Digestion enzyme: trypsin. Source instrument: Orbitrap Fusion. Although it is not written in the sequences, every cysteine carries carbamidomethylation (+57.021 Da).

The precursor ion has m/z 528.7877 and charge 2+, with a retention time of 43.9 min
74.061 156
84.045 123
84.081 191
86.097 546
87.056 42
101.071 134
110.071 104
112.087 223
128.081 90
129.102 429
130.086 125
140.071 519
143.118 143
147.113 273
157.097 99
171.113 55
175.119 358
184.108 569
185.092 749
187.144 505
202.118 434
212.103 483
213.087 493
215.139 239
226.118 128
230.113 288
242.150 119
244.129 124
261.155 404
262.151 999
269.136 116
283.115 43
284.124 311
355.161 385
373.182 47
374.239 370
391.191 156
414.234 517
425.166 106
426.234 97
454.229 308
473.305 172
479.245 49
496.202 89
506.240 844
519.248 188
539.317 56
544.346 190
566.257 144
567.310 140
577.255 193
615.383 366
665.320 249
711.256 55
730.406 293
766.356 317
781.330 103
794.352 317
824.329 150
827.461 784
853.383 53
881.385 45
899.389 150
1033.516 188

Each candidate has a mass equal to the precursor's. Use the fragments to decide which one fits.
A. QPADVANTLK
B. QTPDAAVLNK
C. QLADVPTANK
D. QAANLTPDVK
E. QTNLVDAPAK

Option B. Looking at matched b and y ions, we get 2 for A, 10 for B, 3 for C, 1 for D and 4 for E.

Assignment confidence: 0.99
Interpreted peaks:
y1+ +K: 147.113
y2+ +N: 261.155
y3+ +L: 374.239
y4+ +V: 473.305
y5+ +A: 544.346
y6+ +A: 615.383
y7+ +D: 730.406
y8+ +P: 827.461
y8++: 414.234
b2+ +QT: 230.113
y1-H2O+: 129.102
y1-NH3+: 130.086
y2-NH3+: 244.129
b2-H2O+: 212.103
b2-NH3+: 213.087
b4-NH3+: 425.166
b5-NH3+: 496.202
b6-H2O+: 566.257
b7-H2O+: 665.320
a1+: 101.071
a2+: 202.118
int. AAV: 242.150
int. PDA: 284.124
int. PDAA: 355.161
int. PDAAV: 454.229
int. PDAAVL: 567.310
imm. T: 74.061
imm. Q-NH3: 84.045
imm. K-NH3: 84.081
imm. L/I: 86.097
imm. N: 87.056